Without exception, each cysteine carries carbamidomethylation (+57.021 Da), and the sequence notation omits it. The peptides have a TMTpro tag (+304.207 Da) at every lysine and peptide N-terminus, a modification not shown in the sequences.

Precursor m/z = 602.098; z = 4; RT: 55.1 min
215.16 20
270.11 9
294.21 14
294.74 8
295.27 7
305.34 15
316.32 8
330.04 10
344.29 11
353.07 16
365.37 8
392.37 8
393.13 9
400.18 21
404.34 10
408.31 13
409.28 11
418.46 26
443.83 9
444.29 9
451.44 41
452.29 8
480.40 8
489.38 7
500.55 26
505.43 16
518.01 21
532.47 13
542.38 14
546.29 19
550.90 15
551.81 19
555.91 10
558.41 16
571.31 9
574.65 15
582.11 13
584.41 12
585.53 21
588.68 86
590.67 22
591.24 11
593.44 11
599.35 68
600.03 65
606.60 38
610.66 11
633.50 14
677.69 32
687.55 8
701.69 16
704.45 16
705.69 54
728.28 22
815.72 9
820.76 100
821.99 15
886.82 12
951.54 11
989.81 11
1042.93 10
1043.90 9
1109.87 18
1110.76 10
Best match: LSTVDMTGVPTLANLHK [99%]
PTMs: only the fixed ones | Chemical formula: C94[13C]14H183N23[15N]4O31S | Theoretical neutral mass: 2404.3645 Da | Matched intensity: 49% | Cleavages seen: 15 of 16 | Source protein: Phosphatidylglycerophosphatase and protein-tyrosine phosphatase 1 (Ptpmt1, Q66GT5) | Protein positions: 97-113 | Measured neutral mass: 2404.363 Da
Peak assignments: 294.74 = y2^2 | 418.46 = b1 | 451.44 = y1 | 452.29 = y1 iso1 | 500.55 = y6^2 | 505.43 = b2 | 588.68 = y2 | 599.35 = y8^2 | 606.60 = b3 | 677.69 = y10^2 | 687.55 = b4-H2O | 701.69 = y3 | 705.69 = b4 | 728.28 = y11^2 | 815.72 = y4 | 820.76 = b5 | 886.82 = y5 | 1109.87 = b8 | 1110.76 = b8 iso1

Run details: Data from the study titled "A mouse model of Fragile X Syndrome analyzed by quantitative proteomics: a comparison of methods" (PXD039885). Sample organism: Mus musculus. Sample details: material: cerebellum; tmt mix: wild type and Fmr1 knockout. Proteins were proteolysed with trypsin. Spectra were recorded on Orbitrap Eclipse using HCD fragmentation. MS2 resolution: low (0.5 m/z tolerance).